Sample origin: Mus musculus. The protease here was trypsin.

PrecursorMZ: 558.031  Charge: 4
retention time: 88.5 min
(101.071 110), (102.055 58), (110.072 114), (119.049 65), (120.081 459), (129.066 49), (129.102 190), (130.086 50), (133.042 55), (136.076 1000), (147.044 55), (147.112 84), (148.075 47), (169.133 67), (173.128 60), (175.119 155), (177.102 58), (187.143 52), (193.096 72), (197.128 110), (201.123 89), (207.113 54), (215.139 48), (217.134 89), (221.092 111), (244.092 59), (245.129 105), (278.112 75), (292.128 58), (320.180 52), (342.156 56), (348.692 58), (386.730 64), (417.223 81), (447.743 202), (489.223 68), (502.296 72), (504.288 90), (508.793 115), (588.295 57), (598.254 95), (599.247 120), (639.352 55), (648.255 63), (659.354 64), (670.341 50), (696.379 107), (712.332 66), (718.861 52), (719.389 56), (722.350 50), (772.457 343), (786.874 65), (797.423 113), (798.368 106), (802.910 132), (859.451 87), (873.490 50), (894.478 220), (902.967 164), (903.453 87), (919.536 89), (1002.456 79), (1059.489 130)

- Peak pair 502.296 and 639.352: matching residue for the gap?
  The distance between the peaks is 137.056, which fits the residue mass of histidine (H), 137.059.

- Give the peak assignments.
  136.076: imm Y | 120.081: imm F | 894.478: y_8 | 447.743: y_8++ | 902.967: y_17++ | 175.119: y_1 | 802.910: y_15++ | 110.072: imm H | 797.423: y_7 | 221.092: b_2 | 696.379: y_6 | 504.288: y_9++ | 201.123: int. SL | 859.451: y_16++ | 278.112: b_3 | 502.296: y_4 | 193.096: a_2 | 786.874: b_16-H2O++ | 173.128: int. SL-CO | 102.055: imm E | 292.128: int. GFS | 348.692: y_6++ | 639.352: y_5 | 320.180: y_5++ | 670.341: y_19+++

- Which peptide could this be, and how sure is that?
  YGGFSLGGRDPDLPTGHEVVR, very strong

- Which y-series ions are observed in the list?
  y1, y4, y5, y6, y7, y8, y9, y15, y16, y17 and y19.

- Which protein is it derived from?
  ATP-binding cassette sub-family A member 7 (Abca7, Q91V24), residues 1428 to 1448.

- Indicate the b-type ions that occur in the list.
  b2 and b3.

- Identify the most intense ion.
  Ion: imm Y. m/z: 136.076. Corresponds to the immonium ion of tyrosine.